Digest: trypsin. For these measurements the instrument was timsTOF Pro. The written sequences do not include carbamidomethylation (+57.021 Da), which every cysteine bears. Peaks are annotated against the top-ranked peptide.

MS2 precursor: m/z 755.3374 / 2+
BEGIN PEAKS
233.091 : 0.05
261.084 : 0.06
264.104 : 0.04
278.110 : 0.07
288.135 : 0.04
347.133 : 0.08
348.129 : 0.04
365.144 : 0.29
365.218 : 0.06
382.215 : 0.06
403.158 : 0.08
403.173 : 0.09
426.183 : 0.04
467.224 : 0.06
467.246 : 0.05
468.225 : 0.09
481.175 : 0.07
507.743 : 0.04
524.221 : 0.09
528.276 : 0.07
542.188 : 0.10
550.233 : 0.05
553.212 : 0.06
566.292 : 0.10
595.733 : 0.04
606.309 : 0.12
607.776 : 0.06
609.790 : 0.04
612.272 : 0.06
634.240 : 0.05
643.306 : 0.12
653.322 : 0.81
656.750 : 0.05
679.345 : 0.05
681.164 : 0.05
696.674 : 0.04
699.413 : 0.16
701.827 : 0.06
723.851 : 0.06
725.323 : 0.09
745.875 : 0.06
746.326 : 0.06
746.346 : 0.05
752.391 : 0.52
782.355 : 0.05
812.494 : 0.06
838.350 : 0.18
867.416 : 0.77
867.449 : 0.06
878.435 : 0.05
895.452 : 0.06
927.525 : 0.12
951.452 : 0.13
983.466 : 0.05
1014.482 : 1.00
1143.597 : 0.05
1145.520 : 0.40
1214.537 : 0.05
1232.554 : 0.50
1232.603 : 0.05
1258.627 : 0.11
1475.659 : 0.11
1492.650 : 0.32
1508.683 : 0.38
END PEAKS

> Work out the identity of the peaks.
467.224 y3, 566.292 y4, 653.322 y5, 752.391 y6, 867.416 y7, 1014.482 y8, 507.743 y8 2+, 1145.520 y9, 1232.554 y10, 278.110 b2, 365.144 b3, 1214.537 y10-H2O, 607.776 y10-H2O 2+, 261.084 b2-NH3, 347.133 b3-H2O, 746.326 precursor-H2O 2+, 481.175 int SMFD

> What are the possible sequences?
YNSMFDVSVYER (very strong)

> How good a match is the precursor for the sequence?
Theoretical m/z = 755.3376, thus error = -0.2 ppm.